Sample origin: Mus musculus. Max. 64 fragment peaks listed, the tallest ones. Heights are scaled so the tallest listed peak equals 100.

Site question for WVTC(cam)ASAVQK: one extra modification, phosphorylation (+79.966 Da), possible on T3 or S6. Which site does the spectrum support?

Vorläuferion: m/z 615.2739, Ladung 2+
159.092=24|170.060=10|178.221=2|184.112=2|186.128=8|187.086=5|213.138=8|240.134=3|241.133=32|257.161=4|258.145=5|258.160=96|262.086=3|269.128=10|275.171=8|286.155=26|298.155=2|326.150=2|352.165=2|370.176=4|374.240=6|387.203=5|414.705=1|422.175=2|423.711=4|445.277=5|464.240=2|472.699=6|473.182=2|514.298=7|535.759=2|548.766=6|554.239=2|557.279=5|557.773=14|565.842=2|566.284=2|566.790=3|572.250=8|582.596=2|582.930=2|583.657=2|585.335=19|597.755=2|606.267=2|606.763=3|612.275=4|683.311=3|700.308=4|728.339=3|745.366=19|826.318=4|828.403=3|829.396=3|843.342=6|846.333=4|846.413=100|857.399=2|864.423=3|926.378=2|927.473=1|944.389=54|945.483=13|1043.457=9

Agreement with b3 at 387.203, y5 at 612.275 and y7 at 843.342 is found for S6 but not for T3. Answer: S6 (WVTC(cam)AS(ph)AVQK).

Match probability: 0.99
Peak labels: 275.171 -> y2; 374.240 -> y3; 445.277 -> y4; 612.275 -> y5; 683.311 -> y6; 843.342 -> y7; 422.175 -> y7++; 944.389 -> y8; 472.699 -> y8++; 1043.457 -> y9; 286.155 -> b2; 387.203 -> b3; 257.161 -> y2-H2O; 258.145 -> y2-NH3; 514.298 -> y5-H3PO4; 585.335 -> y6-H3PO4; 745.366 -> y7-H3PO4; 826.318 -> y7-NH3; 846.413 -> y8-H3PO4; 926.378 -> y8-H2O; 423.711 -> y8-H3PO4++; 945.483 -> y9-H3PO4; 857.399 -> b8-H3PO4; 258.160 -> a2; 566.284 -> precursor-H3PO4++; 606.267 -> precursor-H2O++; 606.763 -> precursor-NH3++; 262.086 -> int TC(cam); 159.092 -> immonium W; 566.790 -> precursor-H3PO4++ 13C